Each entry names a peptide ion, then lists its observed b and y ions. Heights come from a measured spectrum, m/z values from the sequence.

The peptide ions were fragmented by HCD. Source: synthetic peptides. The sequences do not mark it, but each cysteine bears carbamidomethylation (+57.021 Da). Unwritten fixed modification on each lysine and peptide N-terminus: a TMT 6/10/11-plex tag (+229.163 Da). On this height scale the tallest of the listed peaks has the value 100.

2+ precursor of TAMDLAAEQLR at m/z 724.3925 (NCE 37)
175.119	61	y1
288.203	10	y2
331.218	34	b1
402.255	26	b2
416.262	33	y3
533.295	14	b3
545.304	6	y4
616.341	9	y5
648.322	100	b4
687.378	15	y6
761.406	43	b5
800.462	85	y7
832.444	45	b6
903.481	28	b7
915.489	14	y8
1032.523	22	b8
1046.530	13	y9
1117.567	24	y10
1160.582	9	b9
1273.666	9	b10

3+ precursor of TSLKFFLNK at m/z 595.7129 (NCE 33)
331.218	21	b1
376.276	29	y1
418.250	17	b2
444.800	54	b4++
490.319	46	y2
518.334	58	b5++
531.334	12	b3
591.868	100	b6++
603.403	54	y3
627.902	21	y6++
648.410	54	b7++
684.444	12	y7++
705.431	29	b8++
727.960	42	y8++
750.471	25	y4
897.540	17	y5

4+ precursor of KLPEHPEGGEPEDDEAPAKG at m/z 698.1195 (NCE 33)
301.197	51	y4++
336.716	6	y5++
433.297	17	y2
463.807	3	b4++
468.606	1	b9+++
504.334	19	y3
511.621	10	b10+++
532.337	19	b5++
543.972	9	b11+++
580.863	1	b6++
586.986	7	b12+++
587.428	2	b1
601.387	100	y4
625.328	10	b13+++
645.385	9	b7++
663.670	39	b14+++
672.424	10	y5
673.895	4	b8++
700.512	4	b2
702.406	7	b9++
706.685	14	b15+++
730.364	2	b16+++
766.927	63	b10++
801.467	2	y6
879.975	7	b12++
916.494	1	y7
926.608	2	b4
937.488	6	b13++
995.002	12	b14++
1059.523	8	b15++
1063.666	6	b5
1095.042	8	b16++

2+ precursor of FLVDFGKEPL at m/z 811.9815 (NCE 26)
229.155	9	y2
377.239	25	b1
490.323	20	b2
589.391	16	b3
633.387	15	b7++
697.908	100	b8++
704.418	67	b4
746.434	9	b9++
772.477	21	y5
851.486	13	b5
919.545	55	y6
1034.572	31	y7
1133.640	22	y8
1246.724	23	y9
1394.808	12	b8

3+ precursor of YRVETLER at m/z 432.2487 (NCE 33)
175.119	100	y1
275.171	15	b2++
304.162	11	y2
389.226	15	b4++
393.234	9	b1
417.246	23	y3
439.750	19	b5++
496.292	22	b6++
518.293	31	y4
560.814	47	b7++
647.336	15	y5
746.404	12	y6

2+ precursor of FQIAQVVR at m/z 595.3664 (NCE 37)
175.119	94	y1
274.187	9	y2
373.256	5	y3
377.239	30	b1
501.314	6	y4
505.297	60	b2
572.352	24	y5
618.381	55	b3
685.436	23	y6
689.418	66	b4
813.494	47	y7
817.477	100	b5
916.545	42	b6
1015.614	20	b7